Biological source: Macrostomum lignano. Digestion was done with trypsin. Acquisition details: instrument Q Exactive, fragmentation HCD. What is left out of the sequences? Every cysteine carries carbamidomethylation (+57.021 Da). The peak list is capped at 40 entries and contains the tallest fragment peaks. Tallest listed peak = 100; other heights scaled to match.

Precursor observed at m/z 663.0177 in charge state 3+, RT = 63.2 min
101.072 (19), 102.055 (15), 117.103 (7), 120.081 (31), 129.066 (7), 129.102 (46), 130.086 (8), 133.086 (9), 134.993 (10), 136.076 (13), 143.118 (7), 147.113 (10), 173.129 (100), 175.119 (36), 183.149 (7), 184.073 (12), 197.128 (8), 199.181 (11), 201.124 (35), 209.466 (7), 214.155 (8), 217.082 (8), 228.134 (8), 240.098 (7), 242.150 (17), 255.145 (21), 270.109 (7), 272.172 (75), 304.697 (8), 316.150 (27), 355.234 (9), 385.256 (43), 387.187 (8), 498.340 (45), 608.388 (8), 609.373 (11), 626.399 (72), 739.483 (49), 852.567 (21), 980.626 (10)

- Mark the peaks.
  173.129 is a2, 272.172 is y2, 626.399 is y5, 739.483 is y6, 498.340 is y4, 385.256 is y3, 175.119 is y1, 201.124 is b2, 316.150 is b3, 255.145 is y2-NH3, 852.567 is y7, 101.072 is imm. Q, 242.150 is int(QL), 102.055 is imm. E, 609.373 is y5-NH3, 980.626 is y8, 355.234 is int(QLL), 217.082 is int(SE), 387.187 is b4, 214.155 is int(QL-CO)

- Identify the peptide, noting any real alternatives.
  SLDATTSDSEQLLQILPR (prob. 99%)

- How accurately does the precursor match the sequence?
  Theoretical m/z 663.0163; mass error +2.2 ppm.

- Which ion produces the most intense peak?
  mz=173.129; ion=a2; description=the first 2 residues (SL), charge 1+, minus CO

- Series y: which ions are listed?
  y1, y2, y3, y4, y5, y6, y7 and y8.